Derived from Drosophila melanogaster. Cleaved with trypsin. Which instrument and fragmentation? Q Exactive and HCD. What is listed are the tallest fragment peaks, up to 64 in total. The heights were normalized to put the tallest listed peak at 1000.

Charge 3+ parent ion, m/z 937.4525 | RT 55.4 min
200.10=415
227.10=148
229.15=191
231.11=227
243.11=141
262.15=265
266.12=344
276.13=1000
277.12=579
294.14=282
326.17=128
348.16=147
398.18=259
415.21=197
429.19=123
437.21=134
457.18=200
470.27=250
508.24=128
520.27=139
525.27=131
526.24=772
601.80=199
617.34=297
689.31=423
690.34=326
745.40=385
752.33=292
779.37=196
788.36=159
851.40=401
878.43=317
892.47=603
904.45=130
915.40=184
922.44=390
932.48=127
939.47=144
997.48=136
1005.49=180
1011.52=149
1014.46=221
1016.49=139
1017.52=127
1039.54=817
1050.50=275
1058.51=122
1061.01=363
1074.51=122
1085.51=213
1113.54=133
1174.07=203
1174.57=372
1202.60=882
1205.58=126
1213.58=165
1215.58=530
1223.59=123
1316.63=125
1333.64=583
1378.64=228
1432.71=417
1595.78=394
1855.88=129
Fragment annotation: y2 +QF = 294.14, y6 = 690.34, y10 = 1215.58, y11 +Y = 1378.64, b5 = 470.27, b6 +F = 617.34, b7 +Q = 745.40, b8 +F = 892.47, b9 +F = 1039.54, b9^2 = 520.27, b10 +Y = 1202.60, b10^2 = 601.80, b11 +M = 1333.64, b12 +V = 1432.71, b13 +Y = 1595.78, b15 +PY = 1855.88, b17^2 +HQ = 1061.01, b19^2 +PE = 1174.07, b20^2 +V = 1223.59, y2-H2O = 276.13, y2-NH3 = 277.12, y3-NH3 = 348.16, b11-NH3 = 1316.63, AQ internal = 200.10, PE internal = 227.10, GGQ internal = 243.11, HQ internal = 266.12, PEV internal = 326.17, PYH internal = 398.18, YHQ internal = 429.19, PEVAQ internal = 525.27, PYHQ internal = 526.24, PYHQPE internal = 752.33, b19^2+i = 1174.57
Possible identities:
- KGGQVFQFFYMVYPYHQPEVAQF [99%]
Modified residues: none
Molecular formula: C137H184N30O33S
Monoisotopic mass: 2809.3363 Da
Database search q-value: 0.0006
Protein: Larval serum protein 2 (Lsp2, Q24388)
Organism: Drosophila melanogaster
Residues whose order the peaks leave open: K1-V5, P14-Y15, H16-Q17, P18-E19, Q22-F23